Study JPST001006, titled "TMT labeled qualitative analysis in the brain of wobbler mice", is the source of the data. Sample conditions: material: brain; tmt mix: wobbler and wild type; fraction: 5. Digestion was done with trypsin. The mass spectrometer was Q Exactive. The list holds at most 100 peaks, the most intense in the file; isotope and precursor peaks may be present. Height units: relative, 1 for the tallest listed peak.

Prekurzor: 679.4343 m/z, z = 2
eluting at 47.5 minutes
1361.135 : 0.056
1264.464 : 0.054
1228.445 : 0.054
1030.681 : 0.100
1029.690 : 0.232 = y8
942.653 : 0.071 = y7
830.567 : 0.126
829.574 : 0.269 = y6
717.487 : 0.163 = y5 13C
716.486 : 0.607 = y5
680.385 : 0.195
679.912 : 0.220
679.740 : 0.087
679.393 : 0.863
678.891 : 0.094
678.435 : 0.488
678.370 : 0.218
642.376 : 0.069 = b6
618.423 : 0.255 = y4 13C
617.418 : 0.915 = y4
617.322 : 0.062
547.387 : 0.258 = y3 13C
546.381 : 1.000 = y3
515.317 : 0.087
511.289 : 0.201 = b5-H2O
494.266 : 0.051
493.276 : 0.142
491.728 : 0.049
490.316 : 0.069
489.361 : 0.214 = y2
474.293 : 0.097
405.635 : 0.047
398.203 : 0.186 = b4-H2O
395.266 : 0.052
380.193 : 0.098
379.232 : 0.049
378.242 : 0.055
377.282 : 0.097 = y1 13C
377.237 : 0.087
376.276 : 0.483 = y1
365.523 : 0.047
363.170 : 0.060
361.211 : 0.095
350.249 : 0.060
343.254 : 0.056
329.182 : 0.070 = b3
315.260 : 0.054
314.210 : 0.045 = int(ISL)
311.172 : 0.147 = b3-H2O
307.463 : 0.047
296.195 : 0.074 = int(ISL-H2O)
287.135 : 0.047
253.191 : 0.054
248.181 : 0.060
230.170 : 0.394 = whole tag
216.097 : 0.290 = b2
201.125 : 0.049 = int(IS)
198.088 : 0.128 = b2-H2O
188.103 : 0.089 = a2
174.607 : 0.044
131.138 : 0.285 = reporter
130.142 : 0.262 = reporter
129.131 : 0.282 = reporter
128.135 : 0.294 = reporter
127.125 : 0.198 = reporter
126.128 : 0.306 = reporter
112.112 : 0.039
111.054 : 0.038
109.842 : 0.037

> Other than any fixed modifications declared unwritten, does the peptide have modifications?
Yes, report a TMT 6/10/11-plex tag on K11.

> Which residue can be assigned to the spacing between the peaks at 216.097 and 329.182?
Measured gap 113.085 versus residue mass 113.084: a match to leucine or isoleucine (L/I).

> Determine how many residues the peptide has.
11 residues.

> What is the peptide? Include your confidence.
NTISLLVAGLK(+229.16) (0.99)

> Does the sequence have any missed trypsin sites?
Zero.

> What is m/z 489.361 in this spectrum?
The annotation at m/z 489.361 is y2, which stands for the last 2 residues (LK), charge 1+.

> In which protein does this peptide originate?
Cytoplasmic dynein 1 heavy chain 1 (Dync1h1, Q9JHU4), residues 797 to 807.

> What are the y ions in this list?
y1, y2, y3, y4, y5, y6, y7 and y8.